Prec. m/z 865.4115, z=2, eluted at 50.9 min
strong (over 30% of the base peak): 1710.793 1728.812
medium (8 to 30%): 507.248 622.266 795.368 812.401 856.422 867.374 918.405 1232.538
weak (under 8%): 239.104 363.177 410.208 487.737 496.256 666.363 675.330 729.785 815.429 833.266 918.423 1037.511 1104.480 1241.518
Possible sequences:
1) QQVAAQWPQAN[+0.9840]GSMGR (prob. 80%)
Matched peaks:
918.405  y9
812.401  b7
795.368  b7-NH3
622.266  y6
1232.538  y11
410.208  b4-NH3
1104.480  y10
363.177  y3
1037.511  b9

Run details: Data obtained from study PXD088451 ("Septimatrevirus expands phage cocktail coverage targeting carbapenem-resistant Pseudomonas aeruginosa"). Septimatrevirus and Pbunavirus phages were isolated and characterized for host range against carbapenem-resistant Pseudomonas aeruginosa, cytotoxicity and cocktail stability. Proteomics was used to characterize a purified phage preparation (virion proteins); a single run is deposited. Digested with trypsin. For these measurements the instrument was timsTOF HT.